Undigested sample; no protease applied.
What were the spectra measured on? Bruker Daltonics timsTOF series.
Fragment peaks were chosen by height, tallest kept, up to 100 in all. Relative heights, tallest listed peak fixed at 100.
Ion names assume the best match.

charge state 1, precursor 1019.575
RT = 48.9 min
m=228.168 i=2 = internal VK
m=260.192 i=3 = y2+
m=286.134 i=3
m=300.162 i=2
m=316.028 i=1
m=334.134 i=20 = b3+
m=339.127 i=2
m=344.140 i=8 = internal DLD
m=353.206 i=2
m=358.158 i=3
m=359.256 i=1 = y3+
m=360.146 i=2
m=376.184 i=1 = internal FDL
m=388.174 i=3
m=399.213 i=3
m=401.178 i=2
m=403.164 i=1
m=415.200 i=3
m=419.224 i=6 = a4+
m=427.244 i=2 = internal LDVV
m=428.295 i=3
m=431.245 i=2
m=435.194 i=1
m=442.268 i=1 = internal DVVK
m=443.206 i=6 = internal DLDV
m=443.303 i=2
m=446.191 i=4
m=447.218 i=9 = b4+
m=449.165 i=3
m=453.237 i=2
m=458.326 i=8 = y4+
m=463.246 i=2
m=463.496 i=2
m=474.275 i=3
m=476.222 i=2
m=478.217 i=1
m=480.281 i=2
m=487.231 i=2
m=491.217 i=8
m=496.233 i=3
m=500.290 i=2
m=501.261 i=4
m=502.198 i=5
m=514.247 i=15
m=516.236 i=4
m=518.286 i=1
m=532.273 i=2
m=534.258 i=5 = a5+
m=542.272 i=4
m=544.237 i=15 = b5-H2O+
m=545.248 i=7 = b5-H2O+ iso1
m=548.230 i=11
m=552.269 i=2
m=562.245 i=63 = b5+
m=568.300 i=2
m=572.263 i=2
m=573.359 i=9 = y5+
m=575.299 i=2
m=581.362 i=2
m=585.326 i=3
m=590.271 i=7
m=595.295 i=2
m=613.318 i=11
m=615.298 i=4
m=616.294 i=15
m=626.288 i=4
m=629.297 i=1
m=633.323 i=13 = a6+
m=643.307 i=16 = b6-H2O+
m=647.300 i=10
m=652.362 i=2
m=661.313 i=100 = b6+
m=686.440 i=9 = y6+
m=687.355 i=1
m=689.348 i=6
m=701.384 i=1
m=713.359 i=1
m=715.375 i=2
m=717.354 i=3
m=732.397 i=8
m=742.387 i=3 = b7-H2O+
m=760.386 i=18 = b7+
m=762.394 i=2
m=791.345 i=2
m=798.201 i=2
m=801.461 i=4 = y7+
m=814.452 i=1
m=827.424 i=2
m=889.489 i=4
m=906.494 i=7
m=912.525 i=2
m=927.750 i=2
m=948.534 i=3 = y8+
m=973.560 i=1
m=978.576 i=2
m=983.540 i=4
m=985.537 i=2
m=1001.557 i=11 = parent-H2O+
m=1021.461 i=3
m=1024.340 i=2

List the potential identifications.
AFDLDVVKL
Probability correct: 0.99

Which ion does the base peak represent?
You are looking at b6+ at m/z 661.313, which corresponds to the first 6 residues (AFDLDV), charge 1+.